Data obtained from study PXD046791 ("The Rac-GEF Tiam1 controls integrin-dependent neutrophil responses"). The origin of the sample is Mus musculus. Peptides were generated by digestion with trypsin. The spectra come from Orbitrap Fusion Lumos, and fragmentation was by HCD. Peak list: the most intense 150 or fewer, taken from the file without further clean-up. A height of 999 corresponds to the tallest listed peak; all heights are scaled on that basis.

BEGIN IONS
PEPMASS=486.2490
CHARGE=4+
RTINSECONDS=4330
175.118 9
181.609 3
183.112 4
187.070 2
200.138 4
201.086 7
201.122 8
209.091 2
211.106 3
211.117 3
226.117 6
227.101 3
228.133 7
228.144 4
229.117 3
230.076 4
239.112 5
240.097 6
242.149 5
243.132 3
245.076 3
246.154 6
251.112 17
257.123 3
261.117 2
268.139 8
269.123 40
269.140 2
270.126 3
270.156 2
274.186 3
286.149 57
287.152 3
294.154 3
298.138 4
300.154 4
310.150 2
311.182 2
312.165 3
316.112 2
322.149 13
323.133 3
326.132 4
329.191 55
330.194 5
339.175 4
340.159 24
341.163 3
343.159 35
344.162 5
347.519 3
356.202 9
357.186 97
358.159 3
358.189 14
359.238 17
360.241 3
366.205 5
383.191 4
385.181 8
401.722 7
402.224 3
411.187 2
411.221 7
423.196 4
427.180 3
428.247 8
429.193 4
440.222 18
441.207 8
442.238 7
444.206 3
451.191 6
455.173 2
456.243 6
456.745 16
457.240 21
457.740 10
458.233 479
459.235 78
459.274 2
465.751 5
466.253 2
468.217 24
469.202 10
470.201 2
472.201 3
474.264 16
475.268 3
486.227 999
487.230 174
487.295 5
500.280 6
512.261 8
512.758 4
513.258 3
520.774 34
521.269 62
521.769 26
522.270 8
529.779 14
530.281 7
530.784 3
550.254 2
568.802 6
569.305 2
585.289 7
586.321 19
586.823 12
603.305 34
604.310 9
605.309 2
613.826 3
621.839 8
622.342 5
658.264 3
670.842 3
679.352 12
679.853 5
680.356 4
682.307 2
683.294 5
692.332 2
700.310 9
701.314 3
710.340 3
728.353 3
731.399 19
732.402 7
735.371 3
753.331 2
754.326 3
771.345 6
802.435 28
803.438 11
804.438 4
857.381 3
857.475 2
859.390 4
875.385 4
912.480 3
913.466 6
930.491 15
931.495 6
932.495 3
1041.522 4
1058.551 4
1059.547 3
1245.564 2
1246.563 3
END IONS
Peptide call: LNDLEDALQQAKEDLAR (confident)
Formula: C81H136N24O31 | Monoisotopic mass: 1940.9803 Da | Matched intensity: 21% | Bond coverage: 15 of 16 | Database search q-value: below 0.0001 | Protein match: Keratin, type II cytoskeletal 1 (KRT1, P04264) | Position in protein: 444-460 | Taxon: Homo sapiens | Neutral mass: 1940.967 Da | Order not shown by the fragments: L1-N2
Peak identities: y9-NH3^2 at 521.269 | b3 at 343.159 | y9-H2O^2 at 520.774 | y5 at 603.305 | y7 at 802.435 | y9-NH3^2 13C at 521.769 | y4-NH3 at 457.240 | y6 at 731.399 | y10^2 at 586.321 | y3 at 359.238 | y4 at 474.264 | y8-H2O^2 at 456.745 | y8 at 930.491 | y9^2 at 529.779 | y10^2 13C at 586.823 | y12^2 at 679.352 | y7 13C at 803.438 | b6 at 700.310 | y5 13C at 604.310 | y1 at 175.118 | y11^2 at 621.839 | a4 at 428.247 | y9-NH3^2 13C2 at 522.270 | b2 at 228.133 | y7^2 at 401.722 | y6 13C at 732.402 | b5 at 585.289 | y9^2 13C at 530.281 | y8 13C at 931.495 | b4 at 456.243 | b7 at 771.345 | y2 at 246.154 | y8-NH3 at 913.466 | y8^2 at 465.751 | b3 13C at 344.162 | y12^2 13C at 679.853 | y6^2 at 366.205 | y11^2 13C at 622.342 | y9 at 1058.551 | a2 at 200.138 | y9-NH3 at 1041.522 | b3-NH3 at 326.132 | y2-H2O at 228.144 | y12^2 13C2 at 680.356 | internal-LEDA at 429.193 | y7 13C2 at 804.438 | internal-DAL at 300.154 | y4 13C at 475.268 | y7^2 13C at 402.224 | internal-DLE at 358.159 | internal-NDLE at 472.201 | y3 13C at 360.241 | internal-AKED at 444.206 | y12-NH3^2 at 670.842 | y8-H2O at 912.480 | y9 13C at 1059.547 | y9^2 13C2 at 530.784 | b7-NH3 at 754.326 | b6 13C at 701.314 | b2-NH3 at 211.106 | y8 13C2 at 932.495 | y5 13C2 at 605.309 | b7-H2O at 753.331 | y8^2 13C at 466.253 | internal-EDA at 316.112